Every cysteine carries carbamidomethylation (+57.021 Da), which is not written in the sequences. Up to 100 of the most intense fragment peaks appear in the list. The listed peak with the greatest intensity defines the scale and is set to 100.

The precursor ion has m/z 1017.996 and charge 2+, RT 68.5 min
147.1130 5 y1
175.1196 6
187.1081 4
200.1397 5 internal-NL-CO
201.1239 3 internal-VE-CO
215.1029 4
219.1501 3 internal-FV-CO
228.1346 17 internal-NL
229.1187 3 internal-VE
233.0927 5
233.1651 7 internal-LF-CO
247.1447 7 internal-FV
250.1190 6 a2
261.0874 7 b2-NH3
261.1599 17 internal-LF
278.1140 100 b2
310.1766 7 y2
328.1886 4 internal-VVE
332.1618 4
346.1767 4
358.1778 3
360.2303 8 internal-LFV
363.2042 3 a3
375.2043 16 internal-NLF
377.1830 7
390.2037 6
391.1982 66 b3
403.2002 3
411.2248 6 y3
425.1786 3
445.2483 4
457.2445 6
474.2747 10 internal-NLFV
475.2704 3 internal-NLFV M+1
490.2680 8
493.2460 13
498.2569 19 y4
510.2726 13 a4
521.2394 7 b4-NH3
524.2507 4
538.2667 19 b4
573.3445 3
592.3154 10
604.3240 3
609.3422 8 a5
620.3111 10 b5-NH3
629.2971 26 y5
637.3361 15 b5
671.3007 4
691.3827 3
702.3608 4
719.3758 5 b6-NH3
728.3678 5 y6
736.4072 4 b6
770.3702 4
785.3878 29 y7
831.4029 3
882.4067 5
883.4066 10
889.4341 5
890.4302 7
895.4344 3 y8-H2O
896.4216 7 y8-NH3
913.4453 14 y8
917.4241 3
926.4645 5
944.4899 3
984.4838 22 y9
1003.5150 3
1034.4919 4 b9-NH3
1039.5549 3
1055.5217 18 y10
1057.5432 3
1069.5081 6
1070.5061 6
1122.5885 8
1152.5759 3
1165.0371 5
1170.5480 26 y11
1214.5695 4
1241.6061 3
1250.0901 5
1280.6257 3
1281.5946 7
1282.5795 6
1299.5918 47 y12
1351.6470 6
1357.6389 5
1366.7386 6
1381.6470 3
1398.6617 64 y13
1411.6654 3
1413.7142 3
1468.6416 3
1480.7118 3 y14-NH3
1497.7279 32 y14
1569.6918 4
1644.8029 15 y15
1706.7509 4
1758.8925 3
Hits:
- YNLFVVEDAAQGVMSTYK | 0.99
Mods: none
Monoisotopic mass: 2033.9768 Da
Explained intensity: 74%
Backbone bonds with an ion: 16 of 17
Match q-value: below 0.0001
Species: Photorhabdus laumondii
Neutral mass: 2033.977 Da
Order not shown by the fragments: Y1-N2

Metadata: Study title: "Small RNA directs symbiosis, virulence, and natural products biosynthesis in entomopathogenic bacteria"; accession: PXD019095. The sample was taken from Photorhabdus laumondii. Protease: trypsin. Instrument for these spectra: Q Exactive.